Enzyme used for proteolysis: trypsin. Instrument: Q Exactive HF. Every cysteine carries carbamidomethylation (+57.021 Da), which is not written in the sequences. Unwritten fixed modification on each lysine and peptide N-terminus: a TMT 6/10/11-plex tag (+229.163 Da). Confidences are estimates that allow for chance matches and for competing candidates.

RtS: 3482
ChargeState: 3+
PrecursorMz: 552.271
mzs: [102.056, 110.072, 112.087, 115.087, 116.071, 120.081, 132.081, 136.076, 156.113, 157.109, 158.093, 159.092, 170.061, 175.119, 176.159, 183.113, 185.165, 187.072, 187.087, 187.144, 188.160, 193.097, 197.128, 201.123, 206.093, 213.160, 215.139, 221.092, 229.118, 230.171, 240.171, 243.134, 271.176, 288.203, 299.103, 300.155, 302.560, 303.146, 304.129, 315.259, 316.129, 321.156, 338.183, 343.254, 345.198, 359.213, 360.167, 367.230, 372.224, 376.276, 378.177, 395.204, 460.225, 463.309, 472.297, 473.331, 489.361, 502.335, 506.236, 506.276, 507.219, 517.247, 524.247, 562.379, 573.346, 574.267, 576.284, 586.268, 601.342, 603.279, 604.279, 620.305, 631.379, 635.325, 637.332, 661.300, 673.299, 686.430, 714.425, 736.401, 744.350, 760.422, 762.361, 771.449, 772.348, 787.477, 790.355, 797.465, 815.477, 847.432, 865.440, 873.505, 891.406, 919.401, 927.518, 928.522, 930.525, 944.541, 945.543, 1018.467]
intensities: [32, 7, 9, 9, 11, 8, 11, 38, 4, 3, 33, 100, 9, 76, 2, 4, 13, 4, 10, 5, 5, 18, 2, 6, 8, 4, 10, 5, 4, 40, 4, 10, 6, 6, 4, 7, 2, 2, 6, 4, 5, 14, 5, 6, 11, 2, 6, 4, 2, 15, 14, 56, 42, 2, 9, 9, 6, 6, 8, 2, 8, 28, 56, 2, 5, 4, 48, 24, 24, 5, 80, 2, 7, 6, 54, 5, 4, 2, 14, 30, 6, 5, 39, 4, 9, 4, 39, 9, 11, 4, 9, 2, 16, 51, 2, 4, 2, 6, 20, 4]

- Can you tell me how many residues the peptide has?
  12 amino acid residues.

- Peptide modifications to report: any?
  No, nothing to report.

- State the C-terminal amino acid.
  R, that is, arginine.

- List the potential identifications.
  DDGSWEVIEGYR (0.99)

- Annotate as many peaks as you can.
  imm W 159.092, b4 604.279, y1 175.119, y3 395.204, y4 524.247, y5 637.332, b6 919.401, a4 576.284, b2 460.225, whole tag 230.171, b5 790.355, a5 762.361, imm Y 136.076, y1-NH3 158.093, imm E 102.056, y6 736.401, b3 517.247, b4-H2O 586.268, int(GY-CO) 193.097, a6 891.406, y3-NH3 378.177, y2-NH3 321.156, int(VI-CO) 185.165, b1 345.198, int(IE) 243.134, int(IE-CO) 215.139, y7 865.440, imm R-NH3 112.087, b5-H2O 772.348, y4-H2O 506.236, y4-NH3 507.219, int(IEG) 300.155, int(EV-CO) 201.123, int(WE) 316.129, int(GY) 221.092, y2 338.183, y7-H2O 847.432, int(EV) 229.118, b7 1018.467, int(EG) 187.072, int(VI) 213.160, y1-H2O 157.109, y5-NH3 620.305

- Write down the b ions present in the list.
  b1, b2, b3, b4, b5, b6 and b7.

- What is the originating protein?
  Glutamate dehydrogenase 1, mitochondrial (Glud1, P26443), residues 125 to 136.

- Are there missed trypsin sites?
  There are none.

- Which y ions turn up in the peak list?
  y1, y2, y3, y4, y5, y6 and y7.